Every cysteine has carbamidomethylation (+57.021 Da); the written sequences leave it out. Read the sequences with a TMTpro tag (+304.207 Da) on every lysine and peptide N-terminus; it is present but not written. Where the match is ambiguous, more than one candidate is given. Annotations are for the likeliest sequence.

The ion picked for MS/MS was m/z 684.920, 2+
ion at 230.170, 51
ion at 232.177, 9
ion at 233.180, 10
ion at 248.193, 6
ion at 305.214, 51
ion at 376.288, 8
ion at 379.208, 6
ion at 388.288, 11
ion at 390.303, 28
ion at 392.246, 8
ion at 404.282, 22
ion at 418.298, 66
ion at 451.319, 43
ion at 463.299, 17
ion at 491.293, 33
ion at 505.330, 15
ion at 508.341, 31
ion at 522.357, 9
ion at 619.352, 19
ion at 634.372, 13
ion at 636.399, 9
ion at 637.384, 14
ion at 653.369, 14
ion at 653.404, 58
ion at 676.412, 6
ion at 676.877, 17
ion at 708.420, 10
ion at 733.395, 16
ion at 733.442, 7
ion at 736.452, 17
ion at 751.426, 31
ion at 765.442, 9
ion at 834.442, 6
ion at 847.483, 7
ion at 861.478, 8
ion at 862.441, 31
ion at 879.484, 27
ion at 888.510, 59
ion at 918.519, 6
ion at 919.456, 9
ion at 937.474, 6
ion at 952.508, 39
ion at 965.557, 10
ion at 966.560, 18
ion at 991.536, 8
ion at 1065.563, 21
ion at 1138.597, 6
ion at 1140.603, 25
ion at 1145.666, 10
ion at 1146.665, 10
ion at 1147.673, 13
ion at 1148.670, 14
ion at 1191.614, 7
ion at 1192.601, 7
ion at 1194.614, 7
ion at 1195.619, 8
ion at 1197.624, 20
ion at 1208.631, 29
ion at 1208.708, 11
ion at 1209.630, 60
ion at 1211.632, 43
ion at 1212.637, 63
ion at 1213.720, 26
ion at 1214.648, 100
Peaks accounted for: 451.319 y1 +K; 522.357 y2 +A; 636.399 y3 +N; 765.442 y4 +E; 965.557 y6 +TV; 404.282 b1 +V; 505.330 b2 +T; 733.442 b4 +VE; 847.483 b5 +N; 918.519 b6 +A; 376.288 a1; 676.412 prec-NH3(2+); 305.214 tag ion
Plausible peptides:
* VTVENAK (0.90)
Modified residues: only the fixed ones; Elemental formula: C48[13C]14H107N11[15N]4O18; Calculated mass: 1367.8270 Da; Matched intensity: 15%; Cleavages seen: 6 of 6; Protein match: Cell cycle checkpoint protein RAD1 (RAD1, O60671); Species: Homo sapiens; Residues whose order the peaks leave open: none

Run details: Species sampled: Homo sapiens. The sample: strain: GSC456; material: glioblastoma stem cells; health: glioblastoma; fraction: 04. Protease: trypsin. Instrument and fragmentation method: Orbitrap Fusion Lumos, HCD.